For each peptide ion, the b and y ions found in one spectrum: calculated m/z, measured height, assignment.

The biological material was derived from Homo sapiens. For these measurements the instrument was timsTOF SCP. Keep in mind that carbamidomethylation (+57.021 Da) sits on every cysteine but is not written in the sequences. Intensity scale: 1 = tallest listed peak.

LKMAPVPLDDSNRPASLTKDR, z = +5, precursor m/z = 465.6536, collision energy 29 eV
794.408 <1.00> [y14 2+]; 737.866 <0.95> [y13 2+]; 887.495 <0.95> [y8]; 680.352 <0.91> [y12 2+]; 519.289 <0.88> [y4]; 622.839 <0.80> [y11 2+]; 444.264 <0.76> [b4]; 1167.608 <0.74> [b11]
373.227 <0.70> [b3]; 541.317 <0.67> [b5]; 790.442 <0.58> [y7]; 369.223 <0.56> [b7 2+]; 632.373 <0.33> [y5]; 418.241 <0.14> [y3]

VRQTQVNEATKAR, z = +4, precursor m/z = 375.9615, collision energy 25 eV
546.336 <1.00> [y5]; 395.214 <0.76> [y7 2+]; 444.749 <0.76> [y8 2+]; 384.235 <0.62> [b3]; 246.156 <0.54> [y2]; 485.283 <0.52> [b4]; 789.421 <0.50> [y7]; 475.299 <0.45> [y4]
675.378 <0.44> [y6]; 613.342 <0.36> [b5]; 374.251 <0.33> [y3]; 256.177 <0.31> [b2]

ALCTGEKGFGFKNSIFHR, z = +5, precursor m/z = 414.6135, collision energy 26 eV
451.254 <1.00> [y7 2+]; 773.405 <0.84> [y6]; 572.330 <0.65> [y4]; 459.246 <0.63> [y3]; 659.362 <0.56> [y5]; 312.178 <0.51> [y2]; 655.344 <0.45> [y11 2+]; 901.500 <0.19> [y7]

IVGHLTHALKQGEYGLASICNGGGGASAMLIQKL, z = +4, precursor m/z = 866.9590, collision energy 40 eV
388.255 <1.00> [y3]; 692.888 <0.98> [b13 2+]; 745.464 <0.84> [y6]; 260.197 <0.77> [y2]; 829.468 <0.76> [b8]; 938.507 <0.76> [b18 2+]; 774.420 <0.71> [b14 2+]; 942.552 <0.70> [b9]
471.780 <0.69> [b9 2+]; 894.991 <0.69> [b17 2+]; 758.431 <0.66> [b7]; 520.324 <0.65> [b5]; 601.832 <0.64> [y13 2+]; 974.570 <0.61> [y9]; 573.321 <0.60> [y12 2+]; 802.931 <0.60> [b15 2+]
614.424 <0.59> [y5]; 995.049 <0.56> [b19 2+]; 1145.635 <0.56> [y12]; 816.501 <0.50> [y7]; 501.340 <0.47> [y4]; 658.853 <0.46> [y14 2+]; 903.533 <0.35> [y8]; 930.987 <0.34> [y19 2+]
621.372 <0.23> [b6]; 859.473 <0.19> [b16 2+]

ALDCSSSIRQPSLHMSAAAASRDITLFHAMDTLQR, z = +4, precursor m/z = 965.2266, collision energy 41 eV
486.240 <1.00> [y8 2+]; 834.366 <0.97> [b8]; 651.809 <0.94> [b12 2+]; 842.401 <0.94> [b15 2+]; 300.155 <0.85> [b3]; 763.377 <0.82> [y6]; 666.840 <0.78> [y11 2+]; 971.473 <0.74> [y8]
1071.507 <0.74> [b21 2+]; 632.336 <0.69> [y5]; 834.414 <0.68> [y7]; 1088.052 <0.63> [y20 2+]; 776.880 <0.62> [b14 2+]; 1044.536 <0.60> [y19 2+]; 517.309 <0.38> [y4]

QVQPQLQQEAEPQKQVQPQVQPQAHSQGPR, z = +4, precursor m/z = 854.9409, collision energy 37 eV
715.368 <1.00> [y13 2+]; 356.193 <0.86> [b3]; 329.193 <0.72> [y3]; 489.249 <0.72> [y9 2+]; 816.921 <0.62> [b14 2+]; 1069.564 <0.62> [y19 2+]; 453.246 <0.58> [b4]; 779.398 <0.53> [y14 2+]
977.491 <0.43> [y9]; 457.252 <0.41> [y4]; 228.134 <0.36> [b2]; 544.284 <0.36> [y5]; 1105.550 <0.35> [y10]; 341.175 <0.25> [y6 2+]; 681.343 <0.23> [y6]; 752.380 <0.23> [y7]
1150.585 <0.21> [b10]; 581.304 <0.10> [b5]

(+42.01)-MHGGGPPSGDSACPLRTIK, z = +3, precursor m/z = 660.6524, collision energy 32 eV
338.647 <1.00> [b7 2+]; 511.703 <0.79> [b11 2+]; 382.163 <0.75> [b8 2+]; 364.245 <0.73> [y6 2+]; 368.139 <0.65> [b3]; 468.187 <0.65> [b10 2+]; 517.346 <0.64> [y4]; 835.420 <0.59> [y17 2+]
425.160 <0.55> [b4]; 444.260 <0.55> [y7 2+]; 727.482 <0.53> [y6]; 676.287 <0.52> [b7]; 580.808 <0.49> [y10 2+]; 675.764 <0.48> [b14 2+]; 311.117 <0.47> [b2]; 630.430 <0.47> [y5]
860.880 <0.45> [b17 2+]; 763.319 <0.39> [b8]; 523.295 <0.37> [y9 2+]; 917.422 <0.37> [b18 2+]; 361.245 <0.34> [y3]; 749.888 <0.33> [y14 2+]; 935.368 <0.32> [b10]; 1253.467 <0.25> [b13]
482.182 <0.21> [b5]; 887.513 <0.21> [y7]; 579.234 <0.17> [b6]; 778.398 <0.08> [y15 2+]

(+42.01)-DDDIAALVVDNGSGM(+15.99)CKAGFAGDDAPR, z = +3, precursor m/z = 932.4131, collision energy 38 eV
572.220 <1.00> [b5]; 501.183 <0.97> [b4]; 388.099 <0.82> [b3]; 643.257 <0.76> [b6]; 756.341 <0.46> [b7]; 921.381 <0.32> [y18 2+]; 630.284 <0.28> [y6]; 458.236 <0.24> [y4]
855.409 <0.23> [b8]; 970.915 <0.22> [y19 2+]; 974.425 <0.22> [b19 2+]; 701.321 <0.21> [y7]; 863.867 <0.20> [y17 2+]; 1076.991 <0.20> [y21 2+]; 1112.510 <0.19> [y22 2+]; 552.775 <0.18> [y11 2+]
1020.449 <0.17> [y20 2+]; 273.072 <0.17> [b2]; 806.846 <0.16> [y16 2+]; 905.411 <0.16> [y9]; 734.819 <0.16> [y14 2+]; 954.478 <0.16> [b9]; 343.209 <0.15> [y3]; 272.172 <0.12> [y2]
706.308 <0.11> [y13 2+]; 848.390 <0.10> [y8]; 1148.028 <0.08> [y23 2+]; 1104.543 <0.08> [y11]; 976.448 <0.07> [y10]; 778.335 <0.06> [y15 2+]; 573.263 <0.03> [y5]